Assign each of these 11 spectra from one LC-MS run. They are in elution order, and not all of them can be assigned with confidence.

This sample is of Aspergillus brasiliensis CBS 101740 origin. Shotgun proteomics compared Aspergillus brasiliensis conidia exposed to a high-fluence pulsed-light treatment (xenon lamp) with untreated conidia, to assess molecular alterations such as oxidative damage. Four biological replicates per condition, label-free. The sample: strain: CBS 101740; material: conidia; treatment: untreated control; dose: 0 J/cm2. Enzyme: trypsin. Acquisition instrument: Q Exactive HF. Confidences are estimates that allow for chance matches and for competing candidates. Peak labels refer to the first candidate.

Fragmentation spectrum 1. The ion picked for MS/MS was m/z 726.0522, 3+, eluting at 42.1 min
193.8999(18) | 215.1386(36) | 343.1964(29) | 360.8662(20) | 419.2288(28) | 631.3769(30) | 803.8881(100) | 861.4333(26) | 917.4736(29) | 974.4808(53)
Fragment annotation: [(215.1386, "internal-TI"), (343.1964, "b3"), (803.8881, "y14 2+"), (974.4808, "y17 2+")]
Best candidate: VKDLIPGRDGQETEEFTIK as its M+1 isotope
Estimated confidence: weak

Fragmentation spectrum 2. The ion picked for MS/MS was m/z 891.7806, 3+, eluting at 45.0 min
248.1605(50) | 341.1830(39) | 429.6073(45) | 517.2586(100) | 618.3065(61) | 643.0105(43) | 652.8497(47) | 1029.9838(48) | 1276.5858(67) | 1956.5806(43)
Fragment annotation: [(248.1605, "y2"), (341.1830, "internal-AATP"), (517.2586, "y5"), (618.3065, "y6"), (1276.5858, "y14")]
Best candidate: VLSIGTPSPAPTSSTPSSTSGAATPGDTK as its M+1 isotope
Estimated confidence: weak

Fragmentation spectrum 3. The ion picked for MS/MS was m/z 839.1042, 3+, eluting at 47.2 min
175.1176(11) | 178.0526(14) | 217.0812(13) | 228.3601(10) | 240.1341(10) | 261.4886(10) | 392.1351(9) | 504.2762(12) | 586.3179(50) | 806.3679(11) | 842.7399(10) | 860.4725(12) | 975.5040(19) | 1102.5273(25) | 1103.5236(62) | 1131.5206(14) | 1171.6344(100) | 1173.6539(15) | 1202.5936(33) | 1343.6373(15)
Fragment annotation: [(175.1176, "y1"), (217.0812, "internal-ES"), (240.1341, "b2-H2O"), (504.2762, "y4"), (586.3179, "y10 2+"), (860.4725, "y7"), (975.5040, "y8"), (1103.5236, "a10"), (1131.5206, "b10"), (1171.6344, "y10")]
Best candidate: EKEIEESTNALVPVDEKVDITR as its M+1 isotope
Estimated confidence: strong
PTMs: none | Calculated mass: 2513.2861 Da | Bond coverage: 6 of 21 | Order taken from the database: E1-A10, L11-V12, P13-V14, E16-V18, D19-T21

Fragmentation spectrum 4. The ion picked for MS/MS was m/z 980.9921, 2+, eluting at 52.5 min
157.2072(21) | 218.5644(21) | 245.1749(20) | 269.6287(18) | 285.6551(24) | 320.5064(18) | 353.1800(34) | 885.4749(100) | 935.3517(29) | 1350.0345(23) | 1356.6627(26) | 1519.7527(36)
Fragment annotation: [(353.1800, "b3-NH3"), (885.4749, "y8"), (1356.6627, "y12"), (1519.7527, "y13")]
Best candidate: QLQAYEDQVPQVASEVR as its M+1 isotope
Estimated confidence: weak

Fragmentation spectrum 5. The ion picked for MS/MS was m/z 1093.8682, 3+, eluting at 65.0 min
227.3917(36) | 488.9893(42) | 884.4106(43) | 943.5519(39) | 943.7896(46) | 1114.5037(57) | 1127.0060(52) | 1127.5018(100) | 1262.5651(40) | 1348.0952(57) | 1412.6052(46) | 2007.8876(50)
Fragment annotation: [(884.4106, "y7"), (1114.5037, "y9"), (1127.0060, "y20 2+"), (1127.5018, "y20 2+ M+1"), (1262.5651, "y23 2+")]
Best candidate: VLLEEGLATVHAYSAEQSGHATEYFAAEQR as its M+2 isotope
Estimated confidence: weak

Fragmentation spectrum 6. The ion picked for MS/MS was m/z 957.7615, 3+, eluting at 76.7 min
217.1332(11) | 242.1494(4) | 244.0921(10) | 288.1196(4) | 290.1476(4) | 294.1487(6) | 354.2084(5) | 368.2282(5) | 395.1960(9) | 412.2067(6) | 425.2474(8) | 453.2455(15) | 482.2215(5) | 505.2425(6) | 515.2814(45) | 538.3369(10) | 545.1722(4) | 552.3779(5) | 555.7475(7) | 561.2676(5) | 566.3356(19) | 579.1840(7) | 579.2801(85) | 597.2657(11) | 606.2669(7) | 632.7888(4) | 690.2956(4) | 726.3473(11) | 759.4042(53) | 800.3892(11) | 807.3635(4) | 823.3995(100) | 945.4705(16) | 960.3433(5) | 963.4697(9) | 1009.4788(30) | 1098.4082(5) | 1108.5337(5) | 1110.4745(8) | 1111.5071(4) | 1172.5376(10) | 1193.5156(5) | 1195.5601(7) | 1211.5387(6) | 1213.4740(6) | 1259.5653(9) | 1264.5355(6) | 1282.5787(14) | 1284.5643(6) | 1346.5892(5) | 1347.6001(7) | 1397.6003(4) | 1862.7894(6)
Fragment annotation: [(242.1494, "b3"), (244.0921, "internal-DQ"), (288.1196, "internal-TAD"), (290.1476, "y5 2+"), (294.1487, "y2"), (395.1960, "y3"), (412.2067, "y7 2+"), (425.2474, "a6"), (453.2455, "b6"), (482.2215, "y4"), (505.2425, "y8 2+"), (515.2814, "y5-CH4SO"), (538.3369, "a7"), (545.1722, "internal-SMYM(+31.99)"), (561.2676, "y5-H2O"), (566.3356, "b7"), (579.2801, "y5"), (726.3473, "y6"), (759.4042, "y7-CH4SO"), (823.3995, "y7"), (1009.4788, "y8"), (1172.5376, "y9"), (1193.5156, "b12-H2O"), (1211.5387, "b12"), (1259.5653, "y10"), (1282.5787, "b13"), (1346.5892, "y11"), (1347.6001, "y11 M+1"), (1397.6003, "b14"), (1862.7894, "b18")]
Best candidate: IAGPGGISMYM(+31.99)TADQSSYWPFPSTM(+15.99)K
Estimated confidence: weak
Close rivals: IAGPGGISM(+31.99)YMTADQSSYWPFPSTM(+15.99)K [weak]
The fragments leave the site open.

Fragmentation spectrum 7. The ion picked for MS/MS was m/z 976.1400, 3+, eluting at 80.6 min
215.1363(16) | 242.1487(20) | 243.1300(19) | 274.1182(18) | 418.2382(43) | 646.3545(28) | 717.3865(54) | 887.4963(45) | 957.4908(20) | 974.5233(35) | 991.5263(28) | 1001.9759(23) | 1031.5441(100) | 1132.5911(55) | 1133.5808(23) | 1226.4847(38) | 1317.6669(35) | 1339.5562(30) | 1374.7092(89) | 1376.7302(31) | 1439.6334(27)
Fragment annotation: [(242.1487, "internal-GIA"), (418.2382, "y4"), (646.3545, "y6"), (717.3865, "y7"), (887.4963, "y9"), (957.4908, "y10-NH3"), (974.5233, "y10"), (1031.5441, "y11"), (1132.5911, "y12"), (1226.4847, "b12"), (1317.6669, "y15"), (1339.5562, "b13"), (1374.7092, "y16")]
Best candidate: SSGGSNSEEYDLLVIGGGATGSGIALDAATR as its M+1 isotope
Estimated confidence: strong
PTMs: none | Calculated mass: 2924.3999 Da | Bond coverage: 11 of 30 | Order taken from the database: S1-L12, V14-I15, G17-A19, G23-I24, L26-D27, A28-R31

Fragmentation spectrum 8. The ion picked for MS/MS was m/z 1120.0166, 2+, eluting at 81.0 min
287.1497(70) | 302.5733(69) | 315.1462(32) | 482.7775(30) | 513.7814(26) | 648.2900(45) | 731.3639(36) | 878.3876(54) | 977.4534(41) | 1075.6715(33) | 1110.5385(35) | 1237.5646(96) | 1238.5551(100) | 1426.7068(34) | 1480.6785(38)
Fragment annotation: [(287.1497, "a2"), (315.1462, "b2"), (648.2900, "y5"), (878.3876, "y7"), (977.4534, "y8"), (1237.5646, "y10")]
Best candidate: QWVDTEIEPYVTEWDEAK as its M+1 isotope
Estimated confidence: strong
PTMs: none | Calculated mass: 2237.0164 Da | Bond coverage: 5 of 17 | Order taken from the database: Q1-W2, V3-E8, P9-Y10, T12-E13, W14-K18

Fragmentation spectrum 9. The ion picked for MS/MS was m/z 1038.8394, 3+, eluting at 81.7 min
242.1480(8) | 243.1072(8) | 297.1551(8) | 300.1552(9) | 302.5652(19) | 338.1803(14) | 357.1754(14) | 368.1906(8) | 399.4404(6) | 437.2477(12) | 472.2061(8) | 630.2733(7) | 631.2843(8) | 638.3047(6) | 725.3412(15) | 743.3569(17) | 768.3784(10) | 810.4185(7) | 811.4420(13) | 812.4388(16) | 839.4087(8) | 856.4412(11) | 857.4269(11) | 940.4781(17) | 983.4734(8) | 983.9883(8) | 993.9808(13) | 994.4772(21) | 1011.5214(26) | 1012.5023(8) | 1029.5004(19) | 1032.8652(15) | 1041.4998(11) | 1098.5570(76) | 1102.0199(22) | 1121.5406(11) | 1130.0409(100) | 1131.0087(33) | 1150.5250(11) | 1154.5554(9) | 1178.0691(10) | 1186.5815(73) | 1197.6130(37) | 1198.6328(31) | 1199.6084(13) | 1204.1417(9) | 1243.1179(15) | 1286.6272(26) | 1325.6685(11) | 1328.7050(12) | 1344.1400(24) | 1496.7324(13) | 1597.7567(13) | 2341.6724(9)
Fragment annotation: no ion series assigned
Best candidate: unknown

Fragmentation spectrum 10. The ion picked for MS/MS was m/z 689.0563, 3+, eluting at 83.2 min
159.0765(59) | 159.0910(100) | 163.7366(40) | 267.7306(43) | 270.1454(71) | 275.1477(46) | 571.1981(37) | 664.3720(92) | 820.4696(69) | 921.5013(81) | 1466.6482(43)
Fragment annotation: [(159.0765, "internal-TG"), (270.1454, "b3-H2O"), (664.3720, "y6"), (820.4696, "y8"), (921.5013, "y9")]
Best candidate: SSLAPIYAAVGITGVGVGLYR as its M+1 isotope
Estimated confidence: weak

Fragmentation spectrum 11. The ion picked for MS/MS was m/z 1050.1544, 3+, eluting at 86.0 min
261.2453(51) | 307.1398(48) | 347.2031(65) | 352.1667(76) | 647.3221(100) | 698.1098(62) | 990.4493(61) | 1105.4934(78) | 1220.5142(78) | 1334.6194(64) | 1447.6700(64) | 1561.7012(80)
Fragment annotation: [(347.2031, "y3"), (352.1667, "b3"), (647.3221, "y5"), (990.4493, "y8"), (1105.4934, "y9"), (1220.5142, "y10"), (1561.7012, "y13")]
Best candidate: FGFAGGLFNQFDGQVDLLDDLDDHYTAR as its M+2 isotope
Estimated confidence: moderate
Close rivals: FGFAGGLFN(+0.98)QFDGQVDLLDDLDDHYTAR as its M+1 isotope [very weak]
Deamidation and a 13C precursor both add about 1 Da.